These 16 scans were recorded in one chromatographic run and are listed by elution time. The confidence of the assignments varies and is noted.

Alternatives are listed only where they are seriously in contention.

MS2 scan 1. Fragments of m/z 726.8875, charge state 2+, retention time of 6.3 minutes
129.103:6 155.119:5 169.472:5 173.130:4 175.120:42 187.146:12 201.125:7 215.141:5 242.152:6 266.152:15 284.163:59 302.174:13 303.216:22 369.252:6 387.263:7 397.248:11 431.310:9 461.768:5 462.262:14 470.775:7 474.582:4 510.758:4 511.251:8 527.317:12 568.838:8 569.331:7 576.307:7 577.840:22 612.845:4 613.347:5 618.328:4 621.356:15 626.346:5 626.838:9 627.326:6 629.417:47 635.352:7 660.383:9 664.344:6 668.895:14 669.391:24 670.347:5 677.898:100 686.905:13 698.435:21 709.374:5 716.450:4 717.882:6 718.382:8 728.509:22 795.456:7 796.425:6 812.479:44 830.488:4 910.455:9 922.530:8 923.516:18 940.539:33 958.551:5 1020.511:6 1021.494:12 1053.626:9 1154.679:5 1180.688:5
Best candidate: unidentified
Neutral mass: 1451.760 Da

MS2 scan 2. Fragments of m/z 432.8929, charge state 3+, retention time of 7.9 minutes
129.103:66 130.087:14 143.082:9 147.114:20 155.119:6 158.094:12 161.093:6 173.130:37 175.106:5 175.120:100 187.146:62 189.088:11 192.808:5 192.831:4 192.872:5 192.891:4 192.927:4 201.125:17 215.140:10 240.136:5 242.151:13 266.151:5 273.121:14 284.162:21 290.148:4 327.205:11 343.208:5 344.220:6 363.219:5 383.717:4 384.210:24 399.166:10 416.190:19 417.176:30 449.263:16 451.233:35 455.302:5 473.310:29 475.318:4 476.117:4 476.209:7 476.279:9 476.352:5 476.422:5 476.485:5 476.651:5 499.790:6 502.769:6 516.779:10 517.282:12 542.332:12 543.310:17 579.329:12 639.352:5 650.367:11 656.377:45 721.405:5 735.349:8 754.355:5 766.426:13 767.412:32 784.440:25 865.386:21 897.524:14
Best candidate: LSTIQNS[Phospho]PTKK (almost certain)
Modifications: phosphorylation on S7 | Theoretical neutral mass: 1295.6486 Da | Neutral mass: 1295.657 Da
Explained peaks: 129.10: y1-H2O, 130.09: y1-NH3, 147.11: y1, 173.13: a2, 201.13: b2, 284.16: b3-H2O, 327.21: internal PTK, 449.26: y8-H3PO4++, 455.30: y4-H2O, 473.31: y4, 499.79: y9-H3PO4++, 542.33: y5-H3PO4, 639.35: b6-H2O, 656.38: y6-H3PO4, 754.36: y6, 784.44: y7-H3PO4, 865.39: y7-NH3, 897.52: y8-H3PO4

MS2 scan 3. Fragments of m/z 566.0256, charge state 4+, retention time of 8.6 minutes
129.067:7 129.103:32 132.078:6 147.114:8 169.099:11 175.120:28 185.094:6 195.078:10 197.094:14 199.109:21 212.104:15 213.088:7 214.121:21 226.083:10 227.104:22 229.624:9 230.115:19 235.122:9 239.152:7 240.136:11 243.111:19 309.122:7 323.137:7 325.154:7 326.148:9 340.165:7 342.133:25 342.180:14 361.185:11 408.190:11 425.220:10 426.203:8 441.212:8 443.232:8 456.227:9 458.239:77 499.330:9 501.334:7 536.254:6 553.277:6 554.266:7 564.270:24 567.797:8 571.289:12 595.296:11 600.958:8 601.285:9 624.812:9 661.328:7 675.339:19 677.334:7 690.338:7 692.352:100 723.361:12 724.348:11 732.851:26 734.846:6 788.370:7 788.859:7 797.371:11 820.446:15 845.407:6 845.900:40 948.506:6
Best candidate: VNQTQPEDTS[Formyl]GQQKPHPGER (highly likely)
Modifications: formylation on S10 | Theoretical neutral mass: 2260.0469 Da | Neutral mass: 2260.073 Da
Explained peaks: 175.12: y1, 197.09: b2-NH3, 199.11: internal PE-CO, 212.10: internal QT-H2O, 214.12: b2, 227.10: internal PE, 229.62: y4++, 230.12: internal QT, 235.12: internal PH, 243.11: internal NQ, 325.15: b3-NH3, 342.13: internal PED, 342.18: b3, 361.19: y3, 425.22: b4-H2O, 426.20: b4-NH3, 441.21: y4-NH3, 443.23: b4, 458.24: y4, 553.28: b5-H2O, 554.27: b5-NH3, 564.27: y15+++, 571.29: b5, 595.30: y5, 624.81: y11++, 675.34: y12++, 692.35: y6, 732.85: y13++, 788.37: y14-H2O++, 788.86: y14-NH3++, 820.45: y7, 845.90: y15++, 948.51: y8

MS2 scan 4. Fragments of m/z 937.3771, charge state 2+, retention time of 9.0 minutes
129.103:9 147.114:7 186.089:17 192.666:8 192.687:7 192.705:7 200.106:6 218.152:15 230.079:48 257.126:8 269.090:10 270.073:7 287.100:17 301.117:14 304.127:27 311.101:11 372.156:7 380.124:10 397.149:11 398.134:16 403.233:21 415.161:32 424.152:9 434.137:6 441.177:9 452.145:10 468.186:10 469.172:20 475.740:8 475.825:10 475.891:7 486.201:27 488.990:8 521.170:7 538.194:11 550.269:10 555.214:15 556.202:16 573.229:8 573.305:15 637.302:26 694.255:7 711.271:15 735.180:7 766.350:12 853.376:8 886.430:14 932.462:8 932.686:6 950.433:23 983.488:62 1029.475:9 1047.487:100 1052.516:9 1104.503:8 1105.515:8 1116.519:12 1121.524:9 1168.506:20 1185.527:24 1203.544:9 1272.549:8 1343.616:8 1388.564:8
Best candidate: NDGQASSS[Phospho]PPSESM[Oxidation]GQAK (highly likely)
Modifications: phosphorylation on S8 and oxidation on M14 | Theoretical neutral mass: 1872.7197 Da | Neutral mass: 1872.740 Da
Explained peaks: 129.10: y1-H2O, 147.11: y1, 186.09: internal GQ, 200.11: internal QA, 218.15: y2, 230.08: b2, 257.13: internal GQA, 269.09: b3-H2O, 270.07: b3-NH3, 287.10: b3, 301.12: internal DGQ, 372.16: internal DGQA, 397.15: b4-H2O, 398.13: b4-NH3, 403.23: y4, 415.16: b4, 468.19: b5-H2O, 469.17: b5-NH3, 486.20: b5, 550.27: y5, 555.21: b6-H2O, 556.20: b6-NH3, 573.23: b6, 573.31: y6-CH4SO, 637.30: y6, 766.35: y7, 853.38: y8, 886.43: y9-CH4SO, 950.43: y9, 983.49: y10-CH4SO, 1029.48: y10-H2O, 1047.49: y10, 1116.52: y11-H3PO4, 1203.54: y12-H3PO4, 1388.56: y13

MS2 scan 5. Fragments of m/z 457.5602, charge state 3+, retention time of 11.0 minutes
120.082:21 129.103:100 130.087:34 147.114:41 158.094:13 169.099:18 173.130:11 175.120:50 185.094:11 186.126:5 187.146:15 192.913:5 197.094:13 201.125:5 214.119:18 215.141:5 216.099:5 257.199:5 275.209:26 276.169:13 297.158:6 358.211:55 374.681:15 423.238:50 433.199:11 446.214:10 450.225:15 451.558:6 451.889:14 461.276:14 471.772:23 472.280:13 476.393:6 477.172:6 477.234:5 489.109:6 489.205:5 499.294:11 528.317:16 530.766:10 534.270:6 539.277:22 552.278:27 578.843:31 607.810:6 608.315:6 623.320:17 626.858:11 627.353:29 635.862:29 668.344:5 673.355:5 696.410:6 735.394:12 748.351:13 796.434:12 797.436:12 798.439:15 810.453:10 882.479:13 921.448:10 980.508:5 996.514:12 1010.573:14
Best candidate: [Formyl]-QHRPSNAEFTR (highly likely)
Modifications: formylation on the N-terminus | Theoretical neutral mass: 1369.6487 Da | Neutral mass: 1369.659 Da
Explained peaks: 120.08: immonium F, 158.09: y1-NH3, 175.12: y1, 276.17: y2, 374.68: b6++, 423.24: y3, 433.20: b3-NH3, 450.23: b3, 451.56: p-H2O+++, 451.89: p-NH3+++, 530.77: y9-NH3++, 534.27: y4-H2O, 539.28: y9++, 552.28: y4, 607.81: y10++, 608.32: y10++ 13C, 623.32: y5, 748.35: b6, 921.45: y8

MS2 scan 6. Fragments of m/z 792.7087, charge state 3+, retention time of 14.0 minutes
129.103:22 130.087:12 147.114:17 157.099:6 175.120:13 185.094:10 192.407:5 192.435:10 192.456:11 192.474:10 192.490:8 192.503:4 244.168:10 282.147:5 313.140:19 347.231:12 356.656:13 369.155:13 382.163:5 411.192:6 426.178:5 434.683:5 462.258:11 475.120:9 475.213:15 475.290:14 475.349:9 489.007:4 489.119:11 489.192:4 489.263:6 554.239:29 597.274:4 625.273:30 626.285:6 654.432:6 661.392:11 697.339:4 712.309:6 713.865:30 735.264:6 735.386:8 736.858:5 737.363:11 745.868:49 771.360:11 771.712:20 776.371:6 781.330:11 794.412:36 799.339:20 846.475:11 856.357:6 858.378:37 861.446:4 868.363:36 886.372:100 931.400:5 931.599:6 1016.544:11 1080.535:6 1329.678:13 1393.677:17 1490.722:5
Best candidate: RN[Ammonia-loss]DGQASSSPPSESM[Oxidation]GQAKDSIK (more likely than not)
Neutral mass: 2375.104 Da
Explained peaks: 129.10: y1-H2O, 130.09: y1-NH3, 147.11: y1, 157.10: internal SP-CO, 185.09: internal SP, 282.15: internal SPP, 313.14: b6++, 347.23: y3, 356.66: b7++, 369.16: b3, 411.19: internal PPSE, 426.18: b4, 434.68: b9-H2O++, 462.26: y4, 554.24: b5, 597.27: a6, 625.27: b6, 661.39: y6, 697.34: y13++, 712.31: b7, 713.87: y14-CH4SO++, 736.86: y14-H2O++, 745.87: y14++, 781.33: b8-H2O, 799.34: b8, 846.48: y8, 858.38: a9, 868.36: b9-H2O, 886.37: b9, 1016.54: y10-CH4SO, 1080.54: y10, 1329.68: y13-CH4SO, 1393.68: y13, 1490.72: y14

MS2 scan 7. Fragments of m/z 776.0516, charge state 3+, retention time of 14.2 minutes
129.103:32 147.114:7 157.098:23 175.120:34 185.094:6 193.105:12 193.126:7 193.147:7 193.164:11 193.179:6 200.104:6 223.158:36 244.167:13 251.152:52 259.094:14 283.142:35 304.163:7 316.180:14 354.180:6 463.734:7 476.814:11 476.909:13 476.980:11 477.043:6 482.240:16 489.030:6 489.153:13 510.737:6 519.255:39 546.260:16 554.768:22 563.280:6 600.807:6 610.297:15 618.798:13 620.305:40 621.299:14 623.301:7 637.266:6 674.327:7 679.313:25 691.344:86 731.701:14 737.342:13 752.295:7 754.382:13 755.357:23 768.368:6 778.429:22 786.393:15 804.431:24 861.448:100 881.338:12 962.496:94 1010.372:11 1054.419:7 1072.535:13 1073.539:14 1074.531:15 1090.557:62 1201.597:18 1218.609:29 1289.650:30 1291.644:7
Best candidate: HLM[Oxidation]KN[Deamidated]NPGQAQQTGLATNTER (about even); or HLM[Oxidation]KNN[Deamidated]PGQAQQTGLATNTER (less likely)
These differ only in where the modification sits.
Neutral mass: 2325.133 Da
Explained peaks (best match): 175.12: y1, 200.10: internal QA, 223.16: a2, 251.15: b2, 283.14: internal PGQ, 304.16: y2, 354.18: internal PGQA, 482.24: internal PGQAQ, 510.74: b9-NH3++, 519.26: y4, 546.26: b10-NH3++, 554.77: b10++, 600.81: y11-H2O++, 610.30: internal PGQAQQ, 618.80: b11++, 620.31: y5, 623.30: b5-H2O, 691.34: y6, 737.34: b6-H2O, 755.36: b6, 786.39: y15++, 804.43: y7, 861.45: y8, 962.50: y9, 1073.54: y10-NH3, 1090.56: y10, 1201.60: y11-NH3, 1218.61: y11, 1289.65: y12

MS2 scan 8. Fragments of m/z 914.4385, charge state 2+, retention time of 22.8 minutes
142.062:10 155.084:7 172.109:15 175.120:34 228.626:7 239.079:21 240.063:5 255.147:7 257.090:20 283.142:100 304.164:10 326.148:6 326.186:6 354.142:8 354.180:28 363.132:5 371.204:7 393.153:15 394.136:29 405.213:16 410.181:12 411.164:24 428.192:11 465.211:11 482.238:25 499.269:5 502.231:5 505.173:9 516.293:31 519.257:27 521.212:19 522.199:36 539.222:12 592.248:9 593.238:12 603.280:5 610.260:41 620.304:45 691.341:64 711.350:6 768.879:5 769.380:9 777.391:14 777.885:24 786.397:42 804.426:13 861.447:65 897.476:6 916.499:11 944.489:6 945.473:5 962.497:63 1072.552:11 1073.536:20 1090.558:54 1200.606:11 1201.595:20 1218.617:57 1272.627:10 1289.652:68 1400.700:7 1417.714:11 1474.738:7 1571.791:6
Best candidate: [Formyl]-NNPGQAQQTGLATNTER (less likely)
Neutral mass: 1826.862 Da
Explained peaks: 155.08: internal PG, 175.12: y1, 239.08: b2-H2O, 240.06: b2-NH3, 257.09: b2, 283.14: internal PGQ, 304.16: y2, 326.15: a3, 354.14: b3, 354.18: internal PGQA, 393.15: b4-H2O, 394.14: b4-NH3, 405.21: y3, 411.16: b4, 482.24: internal PGQAQ, 502.23: y4-NH3, 519.26: y4, 521.21: b5-H2O, 522.20: b5-NH3, 539.22: b5, 592.25: b6-H2O, 593.24: b6-NH3, 603.28: y5-NH3, 610.26: b6, 620.30: y5, 691.34: y6, 777.39: y15-H2O++, 777.89: y15-NH3++, 786.40: y15++, 804.43: y7, 861.45: y8, 944.49: y9-H2O, 945.47: y9-NH3, 962.50: y9, 1072.55: y10-H2O, 1073.54: y10-NH3, 1090.56: y10, 1200.61: y11-H2O, 1201.60: y11-NH3, 1218.62: y11, 1272.63: y12-NH3, 1289.65: y12, 1417.71: y13, 1474.74: y14, 1571.79: y15

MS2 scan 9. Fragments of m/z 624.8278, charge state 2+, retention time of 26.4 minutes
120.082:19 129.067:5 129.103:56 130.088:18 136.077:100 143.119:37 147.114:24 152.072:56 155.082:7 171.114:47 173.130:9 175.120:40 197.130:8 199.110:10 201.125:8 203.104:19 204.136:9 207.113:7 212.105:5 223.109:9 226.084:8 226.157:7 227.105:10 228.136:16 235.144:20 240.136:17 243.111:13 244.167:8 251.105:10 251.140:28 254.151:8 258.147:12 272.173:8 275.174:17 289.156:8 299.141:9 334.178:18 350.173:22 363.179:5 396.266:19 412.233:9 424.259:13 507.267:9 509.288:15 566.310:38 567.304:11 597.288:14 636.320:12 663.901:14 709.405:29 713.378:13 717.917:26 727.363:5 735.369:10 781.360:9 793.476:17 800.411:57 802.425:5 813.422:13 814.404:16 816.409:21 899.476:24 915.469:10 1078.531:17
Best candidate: unassigned
Neutral mass: 1247.641 Da

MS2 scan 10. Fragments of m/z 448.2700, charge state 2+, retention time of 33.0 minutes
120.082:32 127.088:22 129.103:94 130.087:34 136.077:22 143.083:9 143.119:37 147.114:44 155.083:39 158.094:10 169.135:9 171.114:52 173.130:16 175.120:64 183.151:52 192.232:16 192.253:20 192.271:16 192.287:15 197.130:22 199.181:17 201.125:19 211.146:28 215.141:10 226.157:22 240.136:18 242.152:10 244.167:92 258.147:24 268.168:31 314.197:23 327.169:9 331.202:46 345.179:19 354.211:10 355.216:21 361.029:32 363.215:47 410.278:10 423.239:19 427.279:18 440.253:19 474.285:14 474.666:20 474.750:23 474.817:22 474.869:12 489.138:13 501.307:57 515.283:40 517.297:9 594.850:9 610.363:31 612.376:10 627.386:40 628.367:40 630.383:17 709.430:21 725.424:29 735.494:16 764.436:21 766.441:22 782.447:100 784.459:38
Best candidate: AVPIGTP[Oxidation]PK (more likely than not)
Neutral mass: 894.525 Da
Explained peaks: 129.10: y1-H2O, 130.09: y1-NH3, 143.12: a2, 147.11: y1, 171.11: b2, 226.16: y2-H2O, 244.17: y2, 258.15: y5++, 268.17: b3, 354.21: y7-H2O++, 363.22: y7++, 440.25: y4-H2O, 515.28: y5, 610.36: y6-H2O, 628.37: y6, 725.42: y7

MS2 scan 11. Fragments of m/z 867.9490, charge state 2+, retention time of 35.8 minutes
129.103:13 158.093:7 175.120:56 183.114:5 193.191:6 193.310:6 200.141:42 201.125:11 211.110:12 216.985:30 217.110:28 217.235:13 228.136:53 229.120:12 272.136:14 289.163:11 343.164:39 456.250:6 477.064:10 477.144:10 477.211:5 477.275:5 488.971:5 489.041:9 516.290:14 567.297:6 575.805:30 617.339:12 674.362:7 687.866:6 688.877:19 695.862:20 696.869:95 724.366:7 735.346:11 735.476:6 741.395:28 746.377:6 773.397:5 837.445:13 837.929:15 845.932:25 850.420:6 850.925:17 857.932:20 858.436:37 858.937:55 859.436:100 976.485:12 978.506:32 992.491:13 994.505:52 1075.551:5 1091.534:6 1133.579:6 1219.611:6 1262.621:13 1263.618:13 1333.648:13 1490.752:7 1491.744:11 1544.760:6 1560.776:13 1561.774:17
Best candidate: NLDIERP[Oxidation]TYTNLNR (more likely than not)
Neutral mass: 1733.883 Da
Explained peaks: 158.09: y1-NH3, 175.12: y1, 200.14: a2, 201.13: internal LD-CO, 211.11: b2-NH3, 228.14: b2, 229.12: internal LD, 272.14: y2-NH3, 289.16: y2, 343.16: b3, 456.25: b4, 516.29: y4, 567.30: y9-NH3++, 575.81: y9++, 617.34: y5, 687.87: y11-H2O++, 696.87: y11++, 724.37: b6-NH3, 741.40: b6, 858.94: p-H2O++, 859.44: p-NH3++, 976.49: y8-H2O, 994.51: y8, 1133.58: y9-NH3, 1219.61: b10, 1262.62: y10-NH3, 1263.62: y10-NH3 13C, 1333.65: b11, 1560.78: b13, 1561.77: b13 13C

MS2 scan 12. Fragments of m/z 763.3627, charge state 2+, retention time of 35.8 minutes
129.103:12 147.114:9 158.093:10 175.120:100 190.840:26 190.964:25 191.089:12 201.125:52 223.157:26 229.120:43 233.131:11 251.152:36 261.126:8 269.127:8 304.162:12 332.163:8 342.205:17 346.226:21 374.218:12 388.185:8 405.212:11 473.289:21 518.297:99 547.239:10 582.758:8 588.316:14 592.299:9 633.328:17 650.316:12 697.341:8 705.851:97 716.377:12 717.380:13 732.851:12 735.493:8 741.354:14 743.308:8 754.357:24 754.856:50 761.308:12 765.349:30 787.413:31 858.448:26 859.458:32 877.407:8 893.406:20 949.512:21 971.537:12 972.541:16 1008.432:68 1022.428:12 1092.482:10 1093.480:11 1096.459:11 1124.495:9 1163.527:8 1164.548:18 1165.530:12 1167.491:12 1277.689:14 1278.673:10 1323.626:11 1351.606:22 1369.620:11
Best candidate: not identified
Neutral mass: 1524.711 Da

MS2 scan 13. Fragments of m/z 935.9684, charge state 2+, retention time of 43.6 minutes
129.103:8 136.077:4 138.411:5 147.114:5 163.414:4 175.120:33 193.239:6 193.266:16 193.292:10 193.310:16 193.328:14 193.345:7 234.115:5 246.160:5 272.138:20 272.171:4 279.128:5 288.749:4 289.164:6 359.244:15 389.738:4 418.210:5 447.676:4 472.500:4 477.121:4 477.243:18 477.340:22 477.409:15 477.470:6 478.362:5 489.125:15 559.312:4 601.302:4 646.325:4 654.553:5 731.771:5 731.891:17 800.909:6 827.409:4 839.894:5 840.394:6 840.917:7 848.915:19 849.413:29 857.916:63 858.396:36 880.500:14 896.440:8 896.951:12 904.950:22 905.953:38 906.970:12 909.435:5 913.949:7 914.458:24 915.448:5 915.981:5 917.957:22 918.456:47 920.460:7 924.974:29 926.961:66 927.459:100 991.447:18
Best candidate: RDTVETSSDSVIAEIAR + a sodium ion in place of a proton (+21.982 Da) (site open) (less likely)
Neutral mass: 1869.922 Da
Explained peaks: 175.12: y1, 246.16: y2, 272.14: b2, 359.24: y3, 601.30: b5, 840.39: b16-NH3++, 848.92: b16++, 849.41: y16-NH3++, 857.92: y16++, 858.40: b8-H2O, 880.50: y8, 926.96: p-H2O++, 927.46: p-NH3++, 991.45: b9

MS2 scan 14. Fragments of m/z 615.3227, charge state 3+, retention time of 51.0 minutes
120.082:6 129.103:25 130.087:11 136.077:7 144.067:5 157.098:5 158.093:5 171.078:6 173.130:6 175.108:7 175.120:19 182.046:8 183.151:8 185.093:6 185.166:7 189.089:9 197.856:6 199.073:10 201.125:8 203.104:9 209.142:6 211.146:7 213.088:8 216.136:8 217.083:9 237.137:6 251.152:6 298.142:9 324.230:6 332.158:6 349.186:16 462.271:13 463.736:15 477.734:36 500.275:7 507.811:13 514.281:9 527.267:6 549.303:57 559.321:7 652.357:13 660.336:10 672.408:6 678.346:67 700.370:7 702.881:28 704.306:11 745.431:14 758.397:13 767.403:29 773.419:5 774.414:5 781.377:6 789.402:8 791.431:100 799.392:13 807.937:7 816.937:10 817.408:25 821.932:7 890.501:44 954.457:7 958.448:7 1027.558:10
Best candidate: TTS[Formyl]KEELHVLESLSSR (about even); or [Formyl]-TTSKEELHVLESLSSR (less likely)
These differ only in where the modification sits.
Neutral mass: 1842.946 Da
Explained peaks (best match): 158.09: y1-NH3, 173.13: internal SL-CO, 175.11: a2, 175.12: y1, 185.09: b2-H2O, 189.09: internal TS[Formyl]-CO, 199.07: internal TS[Formyl]-H2O, 201.13: internal SL, 203.10: b2, 209.14: internal HV-CO, 217.08: internal TS[Formyl], 237.14: internal HV, 251.15: internal LH, 332.16: y3-NH3, 349.19: y3, 462.27: y4, 477.73: b8++, 500.28: internal KEEL, 514.28: y9++, 527.27: b9++, 549.30: y5, 660.34: y6-H2O, 678.35: y6, 773.42: y7-H2O, 791.43: y7, 799.39: b7-H2O, 890.50: y8, 954.46: b8, 1027.56: y9

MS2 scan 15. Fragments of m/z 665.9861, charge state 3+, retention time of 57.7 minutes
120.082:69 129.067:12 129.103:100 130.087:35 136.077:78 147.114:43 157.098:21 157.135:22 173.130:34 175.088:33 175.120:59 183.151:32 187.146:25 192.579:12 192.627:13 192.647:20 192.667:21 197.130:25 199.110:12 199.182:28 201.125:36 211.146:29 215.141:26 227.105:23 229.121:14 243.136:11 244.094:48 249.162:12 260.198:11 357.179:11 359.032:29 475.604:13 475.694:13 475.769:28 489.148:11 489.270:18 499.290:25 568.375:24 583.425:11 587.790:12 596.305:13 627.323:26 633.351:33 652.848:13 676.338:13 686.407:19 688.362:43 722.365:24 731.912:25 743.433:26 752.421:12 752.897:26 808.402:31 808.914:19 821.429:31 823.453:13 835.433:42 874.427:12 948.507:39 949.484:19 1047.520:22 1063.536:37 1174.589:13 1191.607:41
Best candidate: M[Oxidation]TDQEAIQDLW[Dioxidation]QWRK (about even); or M[Oxidation]TDQEAIQDLWQW[Dioxidation]RK (about even)
These differ only in where the modification sits.
Neutral mass: 1994.936 Da
Explained peaks (best match): 129.10: y1-H2O, 130.09: y1-NH3, 147.11: y1, 357.18: internal IQD, 587.79: y8-NH3++, 596.31: y8++, 652.85: y9++, 688.36: y10++, 752.90: y11++, 808.40: y12-NH3++, 835.43: y5, 874.43: y13++, 948.51: y6, 1063.54: y7, 1174.59: y8-NH3, 1191.61: y8

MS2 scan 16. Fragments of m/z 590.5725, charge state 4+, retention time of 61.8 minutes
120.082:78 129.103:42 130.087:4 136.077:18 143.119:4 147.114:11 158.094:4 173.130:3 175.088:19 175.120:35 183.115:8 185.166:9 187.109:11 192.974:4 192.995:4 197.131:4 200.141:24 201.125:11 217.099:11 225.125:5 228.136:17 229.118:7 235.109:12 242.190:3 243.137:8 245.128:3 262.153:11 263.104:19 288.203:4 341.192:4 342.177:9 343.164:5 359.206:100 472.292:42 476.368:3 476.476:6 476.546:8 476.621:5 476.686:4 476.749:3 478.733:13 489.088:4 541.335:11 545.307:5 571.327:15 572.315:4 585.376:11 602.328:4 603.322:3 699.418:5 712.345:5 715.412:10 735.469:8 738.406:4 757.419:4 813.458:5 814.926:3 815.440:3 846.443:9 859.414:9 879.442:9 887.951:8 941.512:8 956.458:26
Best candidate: FDVQLKDLEKW[Oxidation]QNNLLPSR (more likely than not)
Neutral mass: 2358.261 Da
Explained peaks: 120.08: immonium F, 158.09: y1-NH3, 175.12: y1, 201.13: internal DL-CO, 225.13: internal LE-H2O, 228.14: y4-NH3++, 229.12: internal DL, 235.11: a2, 242.19: internal LK, 243.14: internal LE, 245.13: y2-NH3, 262.15: y2, 263.10: b2, 341.19: y3-H2O, 342.18: y3-NH3, 343.16: internal DVQ, 359.21: y3, 472.29: y4, 585.38: y5, 603.32: b5, 699.42: y6, 757.42: y12++, 813.46: y7, 814.93: y13++, 846.44: b7, 879.44: b14-NH3++, 887.95: b14++, 941.51: y8

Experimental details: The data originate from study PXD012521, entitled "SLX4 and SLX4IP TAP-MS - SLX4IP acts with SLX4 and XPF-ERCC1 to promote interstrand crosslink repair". Origin (species): Homo sapiens. Tandem affinity purification–mass spectrometry was used to identify interaction partners of SLX4IP and SLX4 in interstrand crosslink repair. HEK293T cells stably expressed SFB-tagged SLX4IP (C-terminal tag) or SLX4 (N- or C-terminal tag), either untreated or treated with mitomycin C; one purification per condition. Recorded for this sample: strain: HEK293T; material: cells; genotype: stable expression of C-terminal SFB-tagged SLX4IP; treatment: untreated; extract: tandem affinity purification (streptavidin and S-protein beads). Digestion: trypsin. The instrument in this experiment was Q Exactive; ions were fragmented by HCD.